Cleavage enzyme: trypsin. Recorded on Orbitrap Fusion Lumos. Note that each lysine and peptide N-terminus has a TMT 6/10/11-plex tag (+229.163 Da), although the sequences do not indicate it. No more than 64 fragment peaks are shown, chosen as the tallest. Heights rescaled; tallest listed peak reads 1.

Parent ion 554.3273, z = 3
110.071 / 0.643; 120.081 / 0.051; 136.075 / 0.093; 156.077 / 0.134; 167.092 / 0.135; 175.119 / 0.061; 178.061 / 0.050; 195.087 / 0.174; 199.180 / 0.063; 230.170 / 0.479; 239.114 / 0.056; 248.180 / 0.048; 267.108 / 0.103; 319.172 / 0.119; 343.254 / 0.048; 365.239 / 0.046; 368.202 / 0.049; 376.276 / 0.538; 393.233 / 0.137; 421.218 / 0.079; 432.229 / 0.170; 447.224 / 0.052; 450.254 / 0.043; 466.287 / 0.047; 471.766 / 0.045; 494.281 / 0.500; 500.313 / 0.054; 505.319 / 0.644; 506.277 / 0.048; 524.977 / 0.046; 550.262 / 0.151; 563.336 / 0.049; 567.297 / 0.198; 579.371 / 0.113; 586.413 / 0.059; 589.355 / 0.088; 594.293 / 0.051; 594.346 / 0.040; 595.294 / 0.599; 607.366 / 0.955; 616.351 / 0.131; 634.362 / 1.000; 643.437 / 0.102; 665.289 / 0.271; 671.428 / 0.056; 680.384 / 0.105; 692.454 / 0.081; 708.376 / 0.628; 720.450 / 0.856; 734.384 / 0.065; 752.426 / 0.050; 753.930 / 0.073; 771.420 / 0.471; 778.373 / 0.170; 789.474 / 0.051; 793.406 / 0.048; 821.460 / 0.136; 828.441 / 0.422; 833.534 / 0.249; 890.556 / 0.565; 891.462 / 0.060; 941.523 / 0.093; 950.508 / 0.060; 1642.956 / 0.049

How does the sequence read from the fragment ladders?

The precursor, m/z 554.3273 with charge state 3+, has neutral mass 1659.960 Da.

y ions, from the C-terminus, starting at water plus a proton (19.018):
y1 376.276: +357.258 = K(+229.16)
y2 505.319: +129.043 = E
y3 634.362: +129.043 = E
y4 771.420: +137.058 = H
y5 828.441: +57.021 = G
y6 941.523: +113.082 = L/I
Remainder from the last y ion to MH+: 719.44 = an unread stretch

b ions: N-terminus first, starting mass one proton (1.007):
b1 393.233: +392.226 = Y with the terminal +229.16
b2 494.281: +101.048 = T
b3 607.366: +113.085 = L/I
b4 720.450: +113.084 = L/I
b5 833.534: +113.084 = L/I
b6 890.556: +57.022 = G

YTLLLGHEEK, calculated mass 1659.960 Da, is the peptide that was matched. Note that the steps do not separate L from I.

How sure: very strong
Assigned peaks:
- 110.071: imm H
- 136.075: imm Y
- 167.092: internal-GH-CO
- 195.087: internal-GH
- 230.170: whole tag
- 239.114: internal-HE-CO
- 267.108: internal-HE
- 365.239: a1
- 376.276: y1
- 393.233: b1
- 466.287: a2
- 494.281: b2
- 505.319: y2
- 579.371: a3
- 589.355: b3-H2O
- 607.366: b3
- 616.351: y3-H2O
- 634.362: y3
- 692.454: a4
- 720.450: b4
- 771.420: y4
- 828.441: y5
- 833.534: b5
- 890.556: b6
- 941.523: y6